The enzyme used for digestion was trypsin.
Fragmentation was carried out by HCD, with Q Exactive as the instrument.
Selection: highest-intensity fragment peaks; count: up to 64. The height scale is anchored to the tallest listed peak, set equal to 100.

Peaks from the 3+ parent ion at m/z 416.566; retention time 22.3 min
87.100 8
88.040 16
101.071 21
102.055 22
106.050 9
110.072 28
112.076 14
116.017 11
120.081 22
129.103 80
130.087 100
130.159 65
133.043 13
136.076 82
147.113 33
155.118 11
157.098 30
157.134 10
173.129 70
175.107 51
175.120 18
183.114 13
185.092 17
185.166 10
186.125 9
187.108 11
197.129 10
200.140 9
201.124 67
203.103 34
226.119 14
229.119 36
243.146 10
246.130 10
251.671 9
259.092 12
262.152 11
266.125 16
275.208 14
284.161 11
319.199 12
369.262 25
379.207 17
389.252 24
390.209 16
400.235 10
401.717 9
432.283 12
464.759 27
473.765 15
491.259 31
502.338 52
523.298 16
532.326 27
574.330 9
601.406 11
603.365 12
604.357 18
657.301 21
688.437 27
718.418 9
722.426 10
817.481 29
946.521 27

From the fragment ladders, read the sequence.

The precursor m/z of 416.566 at charge 3+ translates to a neutral mass of 1246.676 Da.

y ladder as read from the C-terminus, with water plus a proton (19.018) as the base:
y1 147.113: +128.095 = K
y2 275.208: +128.095 = K
y3 389.252: +114.044 = N
y4 502.338: +113.086 = L/I
y5 601.406: +99.068 = V
y6 688.437: +87.031 = S
y7 817.481: +129.044 = E
y8 946.521: +129.040 = E
Gap from the last y ion to MH+: 301.16 = a stretch that the mass alone does not identify

From these steps alone: [301.16 Da]EESVLNKK. L = Leu or Ile.

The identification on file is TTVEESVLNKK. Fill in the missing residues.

Gap 301.16 -> TTV (301.164)
Its calculated mass is 1246.677 Da, and the precursor gives 1246.676.

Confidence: 0.99
Interpreted peaks:
  102.055 imm E
  129.103 y1-H2O
  130.087 y1-NH3
  147.113 y1
  175.107 a2
  185.092 b2-H2O
  203.103 b2
  251.671 y4²⁺
  275.208 y2
  284.161 b3-H2O
  389.252 y3
  400.235 y7-H2O²⁺
  464.759 y8-H2O²⁺
  473.765 y8²⁺
  502.338 y4
  523.298 y9²⁺
  601.406 y5
  688.437 y6
  817.481 y7
  946.521 y8